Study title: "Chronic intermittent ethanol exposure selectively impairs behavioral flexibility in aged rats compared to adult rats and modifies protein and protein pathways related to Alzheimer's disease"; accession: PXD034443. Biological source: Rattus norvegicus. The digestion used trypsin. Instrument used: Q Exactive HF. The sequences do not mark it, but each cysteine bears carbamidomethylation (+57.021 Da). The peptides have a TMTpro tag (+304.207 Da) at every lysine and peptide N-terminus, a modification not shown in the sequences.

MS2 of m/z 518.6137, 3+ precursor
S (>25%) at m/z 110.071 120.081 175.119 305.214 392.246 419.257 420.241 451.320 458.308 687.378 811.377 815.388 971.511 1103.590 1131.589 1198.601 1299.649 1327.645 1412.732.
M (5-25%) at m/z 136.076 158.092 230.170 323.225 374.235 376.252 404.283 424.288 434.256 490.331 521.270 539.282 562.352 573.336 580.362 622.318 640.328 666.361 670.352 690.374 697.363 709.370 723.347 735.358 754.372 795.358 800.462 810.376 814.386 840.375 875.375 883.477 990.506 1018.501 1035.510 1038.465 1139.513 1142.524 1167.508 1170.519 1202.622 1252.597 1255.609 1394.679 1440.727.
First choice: SM[+15.9949]TNINDGLLR [0.99]
Elemental formula: C58[13C]7H113N17[15N]2O22S; Mass error: -0.7 ppm; Matched intensity: 20%; Bonds covered: 8 of 10; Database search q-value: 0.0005; Protein: Inter-alpha-trypsin inhibitor heavy chain H3 (Itih3, Q63416); Species: Rattus norvegicus; Observed mass: 1552.819 Da; Stretches of unproven order: G8-L10
Fragment ions:
y1 +R 175.119
y4 +GLL 458.308
y5 +D 573.336
y6 +N 687.378
y7 +I 800.462
b1 +S 392.246
b2 +M[+15.9949] 539.282
b3 +T 640.328
b4 +N 754.372
y1-NH3 158.092
y6-NH3 670.352
b2-H2O 521.270
b3-H2O 622.318
b4-CH4SO 690.374
intact tag 305.214